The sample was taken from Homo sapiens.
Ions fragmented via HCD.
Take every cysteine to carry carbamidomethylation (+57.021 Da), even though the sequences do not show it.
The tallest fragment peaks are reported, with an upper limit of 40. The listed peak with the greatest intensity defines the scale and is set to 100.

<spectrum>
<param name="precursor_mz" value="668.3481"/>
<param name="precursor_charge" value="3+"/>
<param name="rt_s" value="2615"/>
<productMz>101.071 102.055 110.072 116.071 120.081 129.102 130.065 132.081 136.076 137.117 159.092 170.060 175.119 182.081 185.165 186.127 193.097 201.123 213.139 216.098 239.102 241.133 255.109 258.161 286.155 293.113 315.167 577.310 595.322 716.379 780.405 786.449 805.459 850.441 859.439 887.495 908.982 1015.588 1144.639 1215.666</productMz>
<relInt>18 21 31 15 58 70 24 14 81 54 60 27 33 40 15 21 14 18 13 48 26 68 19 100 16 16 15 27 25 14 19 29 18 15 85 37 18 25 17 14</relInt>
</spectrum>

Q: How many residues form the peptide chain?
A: It contains 19 residues.

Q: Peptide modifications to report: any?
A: No, none to report.

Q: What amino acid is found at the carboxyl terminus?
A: That is arginine (R).

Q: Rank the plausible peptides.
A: WVGTGASEAEKTGAQELLR - 99%

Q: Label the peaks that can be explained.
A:
- 101.071: Imm-Q
- 102.055: Imm-E
- 159.092: Imm-W
- 175.119: y1
- 216.098: int(GTG)
- 258.161: a2
- 286.155: b2
- 315.167: int(VGTG)
- 716.379: y13²⁺
- 780.405: y15²⁺
- 786.449: y7
- 850.441: y17-H2O²⁺
- 859.439: y17²⁺
- 887.495: y8
- 908.982: y18²⁺
- 1015.588: y9
- 1144.639: y10
- 1215.666: y11

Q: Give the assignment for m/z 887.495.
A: The ion y8 gives the peak at m/z 887.495; it corresponds to the last 8 residues (TGAQELLR), charge 1+.

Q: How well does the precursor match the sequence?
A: Theoretical m/z = 668.3446, thus error = +5.2 ppm.

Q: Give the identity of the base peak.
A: m/z 258.161 is due to a2, that is, the first 2 residues (WV), charge 1+, minus CO.

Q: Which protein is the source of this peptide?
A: Gelsolin (GSN, P06396), residues 605 to 623.